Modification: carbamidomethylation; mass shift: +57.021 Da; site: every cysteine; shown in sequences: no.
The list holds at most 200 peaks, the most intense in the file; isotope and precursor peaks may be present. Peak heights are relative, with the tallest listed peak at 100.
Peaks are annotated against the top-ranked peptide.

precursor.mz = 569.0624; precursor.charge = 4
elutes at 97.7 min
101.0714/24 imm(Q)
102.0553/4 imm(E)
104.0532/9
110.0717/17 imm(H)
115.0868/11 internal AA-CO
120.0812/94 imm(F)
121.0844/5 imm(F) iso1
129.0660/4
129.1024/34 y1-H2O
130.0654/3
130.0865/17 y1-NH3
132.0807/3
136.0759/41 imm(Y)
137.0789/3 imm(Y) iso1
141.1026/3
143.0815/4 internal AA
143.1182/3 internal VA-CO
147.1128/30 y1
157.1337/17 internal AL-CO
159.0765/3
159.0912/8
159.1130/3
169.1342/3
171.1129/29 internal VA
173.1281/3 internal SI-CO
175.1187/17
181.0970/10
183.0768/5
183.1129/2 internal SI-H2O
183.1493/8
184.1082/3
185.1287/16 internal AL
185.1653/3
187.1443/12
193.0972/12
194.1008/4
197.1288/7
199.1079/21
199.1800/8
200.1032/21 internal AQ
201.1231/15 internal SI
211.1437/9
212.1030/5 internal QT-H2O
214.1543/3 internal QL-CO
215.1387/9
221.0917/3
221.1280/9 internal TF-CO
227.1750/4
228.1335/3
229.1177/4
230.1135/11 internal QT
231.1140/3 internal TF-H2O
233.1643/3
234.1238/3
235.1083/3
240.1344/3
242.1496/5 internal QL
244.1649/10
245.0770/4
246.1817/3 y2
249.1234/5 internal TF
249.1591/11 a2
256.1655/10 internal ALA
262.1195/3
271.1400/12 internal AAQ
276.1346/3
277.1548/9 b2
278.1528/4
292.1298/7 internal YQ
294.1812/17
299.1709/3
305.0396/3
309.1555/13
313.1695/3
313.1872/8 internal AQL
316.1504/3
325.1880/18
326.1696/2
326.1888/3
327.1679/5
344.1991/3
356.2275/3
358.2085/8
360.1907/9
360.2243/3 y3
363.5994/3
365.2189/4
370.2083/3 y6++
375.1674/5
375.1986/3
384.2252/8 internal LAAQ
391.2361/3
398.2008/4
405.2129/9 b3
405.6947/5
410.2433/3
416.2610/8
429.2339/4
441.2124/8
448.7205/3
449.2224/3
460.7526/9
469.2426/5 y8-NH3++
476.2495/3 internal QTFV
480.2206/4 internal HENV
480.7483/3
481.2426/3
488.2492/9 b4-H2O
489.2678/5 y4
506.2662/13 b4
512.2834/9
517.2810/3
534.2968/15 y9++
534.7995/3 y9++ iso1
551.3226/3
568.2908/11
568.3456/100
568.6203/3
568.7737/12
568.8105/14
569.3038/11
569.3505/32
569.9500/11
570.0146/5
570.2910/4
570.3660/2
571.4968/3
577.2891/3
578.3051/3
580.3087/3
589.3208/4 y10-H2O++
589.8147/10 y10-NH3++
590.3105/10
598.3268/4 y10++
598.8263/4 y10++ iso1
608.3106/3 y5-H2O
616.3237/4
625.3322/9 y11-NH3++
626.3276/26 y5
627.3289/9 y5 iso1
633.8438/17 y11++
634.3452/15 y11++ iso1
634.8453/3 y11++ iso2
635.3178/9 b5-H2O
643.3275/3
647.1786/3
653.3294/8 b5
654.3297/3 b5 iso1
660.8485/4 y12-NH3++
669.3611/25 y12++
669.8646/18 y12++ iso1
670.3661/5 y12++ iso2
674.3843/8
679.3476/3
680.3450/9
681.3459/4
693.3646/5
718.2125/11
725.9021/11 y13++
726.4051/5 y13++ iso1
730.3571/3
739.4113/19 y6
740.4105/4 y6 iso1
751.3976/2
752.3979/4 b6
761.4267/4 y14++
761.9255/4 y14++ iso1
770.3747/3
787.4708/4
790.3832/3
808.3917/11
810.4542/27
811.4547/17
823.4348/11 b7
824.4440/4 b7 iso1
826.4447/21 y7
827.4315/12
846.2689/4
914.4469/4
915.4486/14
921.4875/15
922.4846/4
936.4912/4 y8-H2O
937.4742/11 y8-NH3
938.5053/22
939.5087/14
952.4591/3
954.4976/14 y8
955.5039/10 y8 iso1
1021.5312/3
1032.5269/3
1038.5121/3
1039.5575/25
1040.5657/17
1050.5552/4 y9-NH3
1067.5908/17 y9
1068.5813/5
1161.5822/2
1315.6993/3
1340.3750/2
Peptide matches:
1) IYQTFVALAAQLQSIHENVK, probability 0.99
Error: -0.5 ppm
Backbone bonds with an ion: 18 of 19
Source protein: Nucleoporin p58/p45 (NUP58, Q9BVL2)

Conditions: The biological material was derived from Homo sapiens. Recorded for this sample: material: kidney tissue; method: LC-MS/MS, Q Exactive HF. The enzyme used for digestion was trypsin. Peptides were fragmented with HCD.